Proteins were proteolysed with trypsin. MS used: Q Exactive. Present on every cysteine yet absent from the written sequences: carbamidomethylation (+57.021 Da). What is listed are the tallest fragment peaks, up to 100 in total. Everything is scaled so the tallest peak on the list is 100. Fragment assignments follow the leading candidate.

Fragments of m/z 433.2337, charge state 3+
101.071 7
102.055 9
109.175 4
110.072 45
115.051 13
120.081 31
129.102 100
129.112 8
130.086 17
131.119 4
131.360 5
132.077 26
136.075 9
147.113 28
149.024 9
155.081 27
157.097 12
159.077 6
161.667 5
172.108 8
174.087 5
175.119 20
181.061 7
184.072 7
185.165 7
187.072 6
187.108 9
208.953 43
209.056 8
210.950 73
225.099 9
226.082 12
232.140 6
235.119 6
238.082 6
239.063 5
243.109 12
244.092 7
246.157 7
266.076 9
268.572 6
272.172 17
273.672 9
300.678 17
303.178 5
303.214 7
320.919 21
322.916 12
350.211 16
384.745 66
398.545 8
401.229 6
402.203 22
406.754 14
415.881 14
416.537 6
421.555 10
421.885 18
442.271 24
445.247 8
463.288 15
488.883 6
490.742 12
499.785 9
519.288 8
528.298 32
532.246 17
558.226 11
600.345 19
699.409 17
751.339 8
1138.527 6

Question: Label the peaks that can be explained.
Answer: 101.071 [Q immonium] | 110.072 [H immonium] | 129.102 [y1-H2O] | 130.086 [y1-NH3] | 147.113 [y1] | 225.099 [b2-H2O] | 226.082 [b2-NH3] | 243.109 [b2] | 244.092 [int GDA] | 300.678 [y5²⁺] | 350.211 [y6²⁺] | 406.754 [y7²⁺] | 442.271 [y8²⁺] | 463.288 [y4] | 499.785 [y9²⁺] | 519.288 [y10-H2O²⁺] | 528.298 [y10²⁺] | 600.345 [y5] | 699.409 [y6]

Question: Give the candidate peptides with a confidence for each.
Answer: NQGDALVHSTKK
Confidence in the match: high

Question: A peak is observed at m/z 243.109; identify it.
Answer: Ion: b2. m/z: 243.109. Corresponds to the first 2 residues (NQ), charge 1+.

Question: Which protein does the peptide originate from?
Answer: Chaperone protein DnaK (dnaK, Q2SYZ4, Burkholderia thailandensis), residues 538 to 549.